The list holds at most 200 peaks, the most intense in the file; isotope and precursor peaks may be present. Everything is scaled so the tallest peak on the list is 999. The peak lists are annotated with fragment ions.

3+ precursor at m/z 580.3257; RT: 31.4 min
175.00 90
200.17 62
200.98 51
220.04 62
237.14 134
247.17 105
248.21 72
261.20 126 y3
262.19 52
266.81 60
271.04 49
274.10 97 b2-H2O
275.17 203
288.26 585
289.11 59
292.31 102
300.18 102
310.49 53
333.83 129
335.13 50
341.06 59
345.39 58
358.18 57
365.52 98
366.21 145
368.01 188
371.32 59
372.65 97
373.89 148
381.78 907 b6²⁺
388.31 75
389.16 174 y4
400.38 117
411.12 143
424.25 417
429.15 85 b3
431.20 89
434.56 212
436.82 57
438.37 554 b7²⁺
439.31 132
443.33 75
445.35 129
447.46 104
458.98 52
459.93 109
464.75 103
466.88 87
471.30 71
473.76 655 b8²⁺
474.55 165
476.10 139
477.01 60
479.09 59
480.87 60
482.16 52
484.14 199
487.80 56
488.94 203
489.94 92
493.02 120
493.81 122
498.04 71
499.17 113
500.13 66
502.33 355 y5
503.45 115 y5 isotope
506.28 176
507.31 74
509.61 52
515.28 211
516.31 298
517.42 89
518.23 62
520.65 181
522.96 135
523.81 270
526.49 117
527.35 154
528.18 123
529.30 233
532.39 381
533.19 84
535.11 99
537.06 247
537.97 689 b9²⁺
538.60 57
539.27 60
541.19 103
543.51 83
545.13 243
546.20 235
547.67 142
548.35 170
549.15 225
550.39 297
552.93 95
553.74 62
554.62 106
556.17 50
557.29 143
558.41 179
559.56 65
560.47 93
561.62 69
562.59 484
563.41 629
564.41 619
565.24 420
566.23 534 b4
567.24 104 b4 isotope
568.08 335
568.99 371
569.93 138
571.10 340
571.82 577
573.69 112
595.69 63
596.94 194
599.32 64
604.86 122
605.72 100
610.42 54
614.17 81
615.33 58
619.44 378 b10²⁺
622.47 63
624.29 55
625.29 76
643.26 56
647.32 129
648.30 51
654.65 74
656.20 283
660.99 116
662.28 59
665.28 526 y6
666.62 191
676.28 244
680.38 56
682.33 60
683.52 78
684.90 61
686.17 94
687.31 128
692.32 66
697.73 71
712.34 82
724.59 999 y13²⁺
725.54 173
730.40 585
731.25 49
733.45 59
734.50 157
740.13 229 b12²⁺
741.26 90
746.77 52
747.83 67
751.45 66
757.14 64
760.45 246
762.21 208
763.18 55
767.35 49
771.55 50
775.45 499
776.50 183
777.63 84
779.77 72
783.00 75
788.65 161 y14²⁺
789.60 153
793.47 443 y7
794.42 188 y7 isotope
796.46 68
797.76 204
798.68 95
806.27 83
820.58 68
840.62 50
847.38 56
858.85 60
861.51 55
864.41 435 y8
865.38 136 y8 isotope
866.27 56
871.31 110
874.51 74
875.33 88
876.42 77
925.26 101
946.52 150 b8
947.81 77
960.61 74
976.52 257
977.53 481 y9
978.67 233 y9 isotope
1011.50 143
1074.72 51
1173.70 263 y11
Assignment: YKHHPVIAQYLQGGK, 0.99
Modified residues: none; Molecular formula: C81H123N23O20; Precursor mass error: +13.7 ppm; Explained intensity: 28%; Precursor neutral mass: 1737.955 Da

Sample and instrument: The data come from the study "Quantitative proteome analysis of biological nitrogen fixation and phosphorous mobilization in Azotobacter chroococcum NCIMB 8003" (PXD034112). Sample conditions: organism: Azotobacter chroococcum; strain: NCIMB 8003; material: cells. The digest was prepared with trypsin. The mass spectrometer used was Orbitrap Fusion, with CID as the fragmentation method. Fragment masses are of low resolution, good to about 0.5 m/z.